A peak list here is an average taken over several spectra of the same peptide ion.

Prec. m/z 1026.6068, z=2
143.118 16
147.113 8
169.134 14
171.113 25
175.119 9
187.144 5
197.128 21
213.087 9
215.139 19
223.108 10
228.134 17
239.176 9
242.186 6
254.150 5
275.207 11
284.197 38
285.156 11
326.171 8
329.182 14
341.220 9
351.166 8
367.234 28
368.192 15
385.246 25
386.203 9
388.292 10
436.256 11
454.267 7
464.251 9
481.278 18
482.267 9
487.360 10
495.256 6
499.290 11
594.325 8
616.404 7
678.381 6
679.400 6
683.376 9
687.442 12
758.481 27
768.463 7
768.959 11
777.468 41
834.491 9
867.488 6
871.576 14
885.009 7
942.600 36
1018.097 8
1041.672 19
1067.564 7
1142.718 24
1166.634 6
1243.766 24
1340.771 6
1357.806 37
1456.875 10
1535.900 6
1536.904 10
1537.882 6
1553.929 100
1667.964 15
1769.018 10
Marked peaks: y1 +K 147.113; y2 +K 275.207; y3 +L 388.292; y4 +V 487.360; y5 +E 616.404; y6 +A 687.442; y7 +A 758.481; y9 +AI 942.600; y10 +V 1041.672; y11 +T 1142.718; y12 +T 1243.766; y13 +N 1357.806; y13^2 679.400; y14 +V 1456.875; y15 +P 1553.929; y15^2 777.468; y16 +N 1667.964; y16^2 834.491; y17 +T 1769.018; y17^2 885.009; b2 +GI 171.113; b3 +I 284.197; b4 +T 385.246; b5 +N 499.290; y13-NH3 1340.771; y15-H2O 1535.900; y15-NH3 1536.904; y15-H2O^2 768.463; y15-NH3^2 768.959; b4-H2O 367.234; b5-H2O 481.278; b5-NH3 482.267; b7-NH3 678.381; a2 143.118; prec-NH3^2 1018.097; internal-PV-CO 169.134; internal-IT-CO 187.144; internal-PV 197.128; internal-IT 215.139; internal-LK 242.186; internal-ITN 329.182; y15-NH3 13C 1537.882
Candidates, best first: {"GIITNPVNTTVAIAAEVLKK": "99%"}
Theoretical neutral mass: 2051.1990 Da; Cleavages seen: 17 of 19; Source protein: Malate dehydrogenase (mdh, P61889); Protein's organism: Escherichia coli; Residues whose order the peaks leave open: G1-I2, A12-I13

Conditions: The sample was prepared from Escherichia coli. The data were collected using HCD fragmentation.